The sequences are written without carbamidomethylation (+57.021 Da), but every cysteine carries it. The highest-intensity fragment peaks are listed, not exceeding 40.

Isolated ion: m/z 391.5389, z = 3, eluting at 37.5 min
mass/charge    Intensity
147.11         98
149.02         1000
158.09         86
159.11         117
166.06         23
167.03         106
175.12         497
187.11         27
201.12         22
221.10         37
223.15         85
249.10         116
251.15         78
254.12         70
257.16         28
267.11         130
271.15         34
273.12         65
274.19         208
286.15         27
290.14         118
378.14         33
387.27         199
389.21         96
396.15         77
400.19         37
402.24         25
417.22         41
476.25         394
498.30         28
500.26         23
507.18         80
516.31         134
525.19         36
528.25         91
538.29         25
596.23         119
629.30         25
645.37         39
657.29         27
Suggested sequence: NREQEEIVR
Confidence in the match: 99%
Modifications: none | Formula: C47H81N17O18 | Precursor error: +0.3 ppm | Share of listed intensity explained: 33% | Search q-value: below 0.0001 | Protein: Intersectin-2 (ITSN2, Q9NZM3) | Location: 475-483 | Organism: Homo sapiens
Explained peaks:
175.12  y1
274.19  y2
387.27  y3
516.31  y4
271.15  b2
400.19  b3
528.25  b4
657.29  b5
158.09  y1-NH3
257.16  y2-NH3
498.30  y4-H2O
254.12  b2-NH3
629.30  a5
Further peaks fit a co-eluting peptide: EHEEAVSVDR [z=3] - b2 267.11, y2 290.14, y3 389.21, b3 396.15, y4 476.25, b4 525.19, b5 596.23

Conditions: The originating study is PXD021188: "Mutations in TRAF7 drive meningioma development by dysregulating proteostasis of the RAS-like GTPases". The sample under study is from Homo sapiens. Conditions of this sample: material: primary meningeal cells; extract: tryptic digest, total proteome. Proteolysis was carried out with trypsin. The instrument used was Q Exactive HF.